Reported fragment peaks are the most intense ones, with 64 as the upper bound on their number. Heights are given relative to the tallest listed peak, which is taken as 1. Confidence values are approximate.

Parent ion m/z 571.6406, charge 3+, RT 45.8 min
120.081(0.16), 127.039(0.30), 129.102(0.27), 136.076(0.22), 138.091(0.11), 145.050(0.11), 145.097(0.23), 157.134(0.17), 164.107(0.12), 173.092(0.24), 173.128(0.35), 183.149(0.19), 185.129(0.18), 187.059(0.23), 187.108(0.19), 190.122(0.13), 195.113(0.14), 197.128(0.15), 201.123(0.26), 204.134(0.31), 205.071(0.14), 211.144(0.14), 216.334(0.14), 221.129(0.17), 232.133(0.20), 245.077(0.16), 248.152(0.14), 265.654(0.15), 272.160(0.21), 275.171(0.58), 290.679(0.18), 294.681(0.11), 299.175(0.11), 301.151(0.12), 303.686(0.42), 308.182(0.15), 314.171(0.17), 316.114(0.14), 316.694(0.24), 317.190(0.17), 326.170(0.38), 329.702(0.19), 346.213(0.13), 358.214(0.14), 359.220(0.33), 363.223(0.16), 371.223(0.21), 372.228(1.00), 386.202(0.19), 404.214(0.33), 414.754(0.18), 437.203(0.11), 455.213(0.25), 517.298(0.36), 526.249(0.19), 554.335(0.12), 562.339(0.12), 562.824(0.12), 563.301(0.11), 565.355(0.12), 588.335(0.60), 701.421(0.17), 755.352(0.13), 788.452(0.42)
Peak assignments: y(6) = 588.335, y(3) = 275.171, y(8) = 788.452, internal-PLD = 326.170, y(5) = 517.298, y(4) = 404.214, y(2) = 204.134, y(1)-H2O = 129.102, internal-PLDE = 455.213, b(2) = 173.092, a(2) = 145.097, internal-SLA = 272.160, internal-PLDEA = 526.249, y(2)-NH3 = 187.108, y(4)-H2O = 386.202, y(7) = 701.421, internal-AIE = 314.171, internal-DEA = 316.114, b(7) = 755.352, b(3) = 301.151, y(3)++ = 138.091
Candidate: TAQPLDEAVSLAIEAGK [near certain, 99%]
Mods: none | Formula: C74H125N19O27 | Calculated monoisotopic mass: 1711.8992 Da | Cleavages seen: 10 of 16 | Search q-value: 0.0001 | Protein: Elongation factor 2 (AA0117_g10212, A0A177DKK1) | Observed mass: 1711.900 Da | Peptide ends: one end was not made by the enzyme | Order taken from the database: T1-A2, P4-E7, A8-V9, G16-K17

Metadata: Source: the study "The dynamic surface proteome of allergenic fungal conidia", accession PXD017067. Live conidia washed in ammonium bicarbonate, shaved with trypsin for 5 min, filtered and dried; secreted proteins purified by C4 SPE and digested. Nano-RSLC C18 reversed-phase, Q Exactive Plus/HF, positive mode, Top10 DDA with HCD. Digestion protease: trypsin.